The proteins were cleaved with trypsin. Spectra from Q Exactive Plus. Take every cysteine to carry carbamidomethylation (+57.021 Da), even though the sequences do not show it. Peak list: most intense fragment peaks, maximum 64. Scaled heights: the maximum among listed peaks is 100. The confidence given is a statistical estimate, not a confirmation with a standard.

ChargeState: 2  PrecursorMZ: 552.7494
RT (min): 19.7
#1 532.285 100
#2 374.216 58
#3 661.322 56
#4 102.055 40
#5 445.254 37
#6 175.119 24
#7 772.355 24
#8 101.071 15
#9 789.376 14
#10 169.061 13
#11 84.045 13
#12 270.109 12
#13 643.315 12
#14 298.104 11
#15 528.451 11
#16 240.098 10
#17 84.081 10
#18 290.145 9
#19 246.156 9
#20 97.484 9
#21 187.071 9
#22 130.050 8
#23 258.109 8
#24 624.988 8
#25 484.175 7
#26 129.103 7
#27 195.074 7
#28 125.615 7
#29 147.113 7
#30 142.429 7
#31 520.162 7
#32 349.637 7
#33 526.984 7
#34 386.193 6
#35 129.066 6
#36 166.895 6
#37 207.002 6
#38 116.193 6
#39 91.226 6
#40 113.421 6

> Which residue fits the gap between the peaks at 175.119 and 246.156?
Observed 71.037, residue mass 71.037, matched to alanine (A).

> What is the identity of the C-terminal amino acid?
Arginine (R)

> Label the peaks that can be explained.
84.045  imm(E-H2O)
101.071  imm(Q)
102.055  a1
129.066  internal-AG
169.061  b2-H2O
175.119  y1
187.071  b2
240.098  internal-EQ-H2O
246.156  y2
258.109  internal-EQ
298.104  b3-H2O
374.216  y4
386.193  y8-H2O++
445.254  y5
532.285  y6
643.315  y7-H2O
661.322  y7
772.355  y8-NH3
789.376  y8

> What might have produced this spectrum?
EGEQESAGAAR - 99%

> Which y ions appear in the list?
y1, y2, y4, y5, y6, y7 and y8.